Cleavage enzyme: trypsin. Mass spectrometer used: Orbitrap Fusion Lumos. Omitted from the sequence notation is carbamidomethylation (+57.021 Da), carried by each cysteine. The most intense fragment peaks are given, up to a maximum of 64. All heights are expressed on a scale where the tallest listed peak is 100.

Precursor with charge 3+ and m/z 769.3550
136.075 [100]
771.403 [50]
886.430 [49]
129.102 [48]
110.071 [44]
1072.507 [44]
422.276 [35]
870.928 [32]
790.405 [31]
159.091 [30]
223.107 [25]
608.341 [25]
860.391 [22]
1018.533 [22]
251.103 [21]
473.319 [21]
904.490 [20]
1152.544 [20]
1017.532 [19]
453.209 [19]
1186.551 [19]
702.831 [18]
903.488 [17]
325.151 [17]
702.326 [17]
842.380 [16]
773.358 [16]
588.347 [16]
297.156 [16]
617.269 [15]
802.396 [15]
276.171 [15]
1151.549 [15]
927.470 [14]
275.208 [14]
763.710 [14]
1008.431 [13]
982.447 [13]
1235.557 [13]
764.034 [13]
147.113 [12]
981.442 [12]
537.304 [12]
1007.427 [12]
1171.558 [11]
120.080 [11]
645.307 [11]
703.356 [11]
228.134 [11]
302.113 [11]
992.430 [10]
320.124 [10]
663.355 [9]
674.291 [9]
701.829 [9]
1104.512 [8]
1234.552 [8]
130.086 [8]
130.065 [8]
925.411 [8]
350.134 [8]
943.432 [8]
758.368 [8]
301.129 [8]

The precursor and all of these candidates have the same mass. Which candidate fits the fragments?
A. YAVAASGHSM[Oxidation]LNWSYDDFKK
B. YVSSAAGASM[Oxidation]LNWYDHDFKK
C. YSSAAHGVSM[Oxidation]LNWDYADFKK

C

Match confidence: high
Ion assignments: 110.071 (imm H); 120.080 (imm F); 129.102 (y1-18); 130.086 (y1-17); 136.075 (imm Y); 147.113 (y1); 159.091 (imm W); 223.107 (a2); 228.134 (internal LN); 251.103 (b2); 275.208 (y2); 276.171 (internal FK); 301.129 (internal NW); 302.113 (internal WD); 320.124 (b3-18); 350.134 (internal DYA); 422.276 (y3); 537.304 (y4); 608.341 (y5); 617.269 (b6); 674.291 (b7); 771.403 (y6); 773.358 (b8); 842.380 (b9-18); 860.391 (b9); 886.430 (y7); 943.432 (b10-64); 1007.427 (b10); 1008.431 (b10+i); 1072.507 (y8); 1186.551 (y9); 1234.552 (b12)